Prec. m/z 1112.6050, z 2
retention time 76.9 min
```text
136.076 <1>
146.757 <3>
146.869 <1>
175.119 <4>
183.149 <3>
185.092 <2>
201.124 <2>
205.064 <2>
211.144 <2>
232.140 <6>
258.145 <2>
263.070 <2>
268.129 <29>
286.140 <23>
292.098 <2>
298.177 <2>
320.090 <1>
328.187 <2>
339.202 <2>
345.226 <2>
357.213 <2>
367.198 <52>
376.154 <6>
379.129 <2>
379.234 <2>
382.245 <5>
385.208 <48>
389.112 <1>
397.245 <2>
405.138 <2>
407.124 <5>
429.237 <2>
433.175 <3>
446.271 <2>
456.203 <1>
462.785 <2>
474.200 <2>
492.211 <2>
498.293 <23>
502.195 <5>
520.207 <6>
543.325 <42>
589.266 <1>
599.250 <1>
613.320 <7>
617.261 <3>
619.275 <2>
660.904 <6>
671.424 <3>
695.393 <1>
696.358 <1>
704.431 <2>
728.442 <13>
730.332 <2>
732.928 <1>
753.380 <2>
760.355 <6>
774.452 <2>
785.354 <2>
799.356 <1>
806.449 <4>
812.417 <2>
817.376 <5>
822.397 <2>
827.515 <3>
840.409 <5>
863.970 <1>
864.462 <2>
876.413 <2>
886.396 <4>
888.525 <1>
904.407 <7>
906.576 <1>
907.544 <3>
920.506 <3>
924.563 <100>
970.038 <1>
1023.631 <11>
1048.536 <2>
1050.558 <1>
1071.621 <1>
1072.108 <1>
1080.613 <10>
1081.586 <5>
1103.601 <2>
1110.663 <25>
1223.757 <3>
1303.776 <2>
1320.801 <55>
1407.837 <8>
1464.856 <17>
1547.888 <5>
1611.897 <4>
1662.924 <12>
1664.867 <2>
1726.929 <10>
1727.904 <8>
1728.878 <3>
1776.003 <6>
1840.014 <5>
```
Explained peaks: y1+ at 175.119, int(PI-CO) at 183.149, b2+ at 185.092, int(VT) at 201.124, int(M(+15.99)G) at 205.064, int(PI) at 211.144, y2+ at 232.140, a3+ at 258.145, int(DM(+15.99)) at 263.070, b3-H2O+ at 268.129, b3+ at 286.140, int(M(+15.99)GS) at 292.098, int(SPI) at 298.177, int(DM(+15.99)G) at 320.090, int(VID) at 328.187, y3+ at 345.226, a4+ at 357.213, b4-H2O+ at 367.198, int(IDM(+15.99)) at 376.154, int(PVGK) at 382.245, b4+ at 385.208, int(PISV) at 397.245, int(DM(+15.99)GS) at 407.124, int(TVID) at 429.237, int(IDM(+15.99)G) at 433.175, y4+ at 446.271, b5+ at 498.293, y5+ at 543.325, b6+ at 613.320, y13++ at 660.904, y6+ at 671.424, b7-CH4SO+ at 696.358, y7+ at 728.442, y15++ at 732.928, b8-CH4SO+ at 753.380, b7+ at 760.355, y16-CH4SO++ at 774.452, y16++ at 806.449, b8+ at 817.376, y8+ at 827.515, b9-CH4SO+ at 840.409, y17++ at 863.970, a9+ at 876.413, b9-H2O+ at 886.396, b9+ at 904.407, y9-NH3+ at 907.544, y18++ at 920.506, y9+ at 924.563, y19++ at 970.038, y10+ at 1023.631, prec-CH4SO++ at 1080.613, prec-H2O++ at 1103.601, y11+ at 1110.663, y12+ at 1223.757, y13-NH3+ at 1303.776, y13+ at 1320.801, y14+ at 1407.837, y15+ at 1464.856, y16-CH4SO+ at 1547.888, y16+ at 1611.897, y17-CH4SO+ at 1662.924, b17-NH3+ at 1664.867, y17+ at 1726.929, y18-CH4SO+ at 1776.003, y18+ at 1840.014
Candidate peptides:
#1 (+27.99)-GVTVIDM(+15.99)GSPISVPVGKPTLGR - very likely, 90%
Mass error: +1.0 ppm | Cleavages seen: 20 of 21 | From protein: ATP synthase subunit beta (atpB, A0A6B7ILI1) | Neutral mass: 2223.195 Da

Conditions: Sample conditions: organism: Undaria pinnatifida; medium: Provasoli enriched seawater; extract: acid-extracted histones, in-gel trypsin digest; method: Orbitrap Astral, data-dependent acquisition. Digestion: trypsin. The peptide ions were fragmented by HCD.